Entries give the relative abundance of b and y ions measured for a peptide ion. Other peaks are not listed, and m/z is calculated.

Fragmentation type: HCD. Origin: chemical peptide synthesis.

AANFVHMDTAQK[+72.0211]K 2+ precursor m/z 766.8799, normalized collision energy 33
143.08;6(b2) 147.11;32(y1) 257.12;60(b3) 347.23;49(y2) 404.19;43(b4) 475.29;6(y3) 503.26;12(b5) 515.75;40(y8^2) 546.32;11(y4) 565.29;4(y9^2)
638.82;9(y10^2) 640.32;20(b6) 647.37;24(y5) 695.84;9(y11^2) 731.36;5(y12^2) 762.40;31(y6) 771.36;7(b7) 886.39;14(b8) 893.44;45(y7) 987.44;7(b9)
1030.50;100(y8) 1058.47;15(b10) 1129.57;29(y9) 1186.53;23(b11) 1276.64;9(y10) 1386.65;7(b12)

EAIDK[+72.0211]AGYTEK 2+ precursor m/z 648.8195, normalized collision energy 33
147.11;30(y1) 201.09;43(b2) 276.16;11(y2) 314.17;3(b3) 315.16;2(b5^2) 377.20;29(y3) 434.72;7(y7^2) 492.24;4(y8^2) 540.27;13(y4) 548.78;3(y9^2)
597.29;62(y5) 629.31;1(b5) 668.33;78(y6) 868.44;38(y7) 983.47;100(y8) 1096.55;27(y9)

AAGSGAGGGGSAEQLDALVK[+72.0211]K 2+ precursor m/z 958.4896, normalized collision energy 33
147.11;19(y1) 347.23;100(y2) 446.30;45(y3) 559.38;20(y4) 630.42;25(y5) 745.45;26(y6) 858.53;19(y7) 885.44;3(b20^2) 986.59;16(y8) 1115.63;19(y9)
1186.67;20(y10) 1273.70;6(y11) 1330.72;14(y12) 1387.74;11(y13) 1444.76;13(y14) 1501.79;25(y15) 1572.82;4(y16)

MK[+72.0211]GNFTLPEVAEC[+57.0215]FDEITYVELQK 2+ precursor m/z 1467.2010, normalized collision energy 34
275.17;40(y2) 332.16;100(b2) 388.26;50(y3) 389.19;57(b3) 503.23;36(b4) 517.30;87(y4) 616.37;58(y5) 650.30;42(b5) 779.43;38(y6) 864.43;29(b7)
880.48;91(y7) 1122.60;27(y9)